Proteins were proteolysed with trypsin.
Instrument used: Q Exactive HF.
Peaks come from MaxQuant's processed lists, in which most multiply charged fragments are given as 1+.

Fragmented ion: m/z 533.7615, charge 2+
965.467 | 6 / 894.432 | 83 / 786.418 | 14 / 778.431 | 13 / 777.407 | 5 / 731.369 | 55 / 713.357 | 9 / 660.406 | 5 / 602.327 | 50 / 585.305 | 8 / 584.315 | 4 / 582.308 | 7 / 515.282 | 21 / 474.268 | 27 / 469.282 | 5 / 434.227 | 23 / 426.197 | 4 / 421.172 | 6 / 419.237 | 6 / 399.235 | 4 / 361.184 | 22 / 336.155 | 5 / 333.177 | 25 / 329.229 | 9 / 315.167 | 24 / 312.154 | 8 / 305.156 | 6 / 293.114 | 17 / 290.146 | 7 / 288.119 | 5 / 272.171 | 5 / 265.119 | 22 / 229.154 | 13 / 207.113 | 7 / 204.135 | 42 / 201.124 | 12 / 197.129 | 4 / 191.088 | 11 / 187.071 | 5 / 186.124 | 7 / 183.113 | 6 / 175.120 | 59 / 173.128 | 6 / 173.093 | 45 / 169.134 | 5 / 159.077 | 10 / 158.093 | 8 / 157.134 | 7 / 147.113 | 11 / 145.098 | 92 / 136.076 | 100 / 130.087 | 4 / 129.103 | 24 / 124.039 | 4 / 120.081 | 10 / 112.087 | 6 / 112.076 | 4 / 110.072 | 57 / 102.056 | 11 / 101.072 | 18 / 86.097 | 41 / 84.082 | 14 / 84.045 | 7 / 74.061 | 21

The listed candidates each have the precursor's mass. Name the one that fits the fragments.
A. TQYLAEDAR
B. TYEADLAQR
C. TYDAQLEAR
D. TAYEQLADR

D
How many b and y ions does each candidate match? 3 for A, 4 for B, 3 for C and 10 for D.

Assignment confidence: confident, 99%
Peak labels:
Imm-Y	136.076
a2	145.098
y7	894.432
y1	175.120
y6	731.369
y5	602.327
b2	173.093
Imm-L/I	86.097
y4	474.268
y3	361.184
int. YE-CO	265.119
a1	74.061
Imm-Q	101.072
int. YE	293.114
Imm-E	102.056
int. AD-CO	159.077
y6-H2O	713.357
y5-NH3	585.305
y1-NH3	158.093
Imm-E-H2O	84.045
y2	290.146
Imm-R-NH3	112.087
int. YEQ	421.172
y8	965.467
int. AD	187.071
b3	336.155
y5-H2O	584.315